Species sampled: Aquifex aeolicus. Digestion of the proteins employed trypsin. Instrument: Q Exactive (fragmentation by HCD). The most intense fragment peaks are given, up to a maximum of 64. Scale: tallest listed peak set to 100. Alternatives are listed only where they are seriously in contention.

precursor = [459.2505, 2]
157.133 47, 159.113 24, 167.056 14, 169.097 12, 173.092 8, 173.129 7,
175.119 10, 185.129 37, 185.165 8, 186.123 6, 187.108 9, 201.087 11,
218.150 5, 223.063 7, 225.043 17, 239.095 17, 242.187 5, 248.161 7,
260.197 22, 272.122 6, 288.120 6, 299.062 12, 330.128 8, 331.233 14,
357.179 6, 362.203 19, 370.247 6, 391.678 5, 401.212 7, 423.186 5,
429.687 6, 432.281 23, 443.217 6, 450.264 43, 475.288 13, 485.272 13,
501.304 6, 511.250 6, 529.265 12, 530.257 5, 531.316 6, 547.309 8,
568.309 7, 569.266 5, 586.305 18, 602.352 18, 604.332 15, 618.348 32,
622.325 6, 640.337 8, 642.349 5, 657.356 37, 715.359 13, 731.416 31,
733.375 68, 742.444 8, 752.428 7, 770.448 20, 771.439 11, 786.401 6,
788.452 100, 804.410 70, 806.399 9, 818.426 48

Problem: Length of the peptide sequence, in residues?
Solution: A total of 8 residues.

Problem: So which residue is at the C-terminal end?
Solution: Lysine [K].

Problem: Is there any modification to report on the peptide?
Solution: No modification to report.

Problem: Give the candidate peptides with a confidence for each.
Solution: IAEEINTK - high

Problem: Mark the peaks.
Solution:
  248.161 y2
  362.203 y3
  475.288 y4
  604.332 y5
  733.375 y6
  804.410 y7
  185.129 b2
  443.217 b4
  715.359 y6-H2O
  786.401 y7-H2O
  157.133 a2
  330.128 AEE internal
  357.179 EIN internal
Probable second peptide in the scan: KGLADTALK/2 at m/z 458.78, with b2 186.123, y2 260.197, y3 331.233, b4 370.247, y4 432.281, b5 485.272, y5 547.309, y6 618.348, b7 657.356, y8 788.452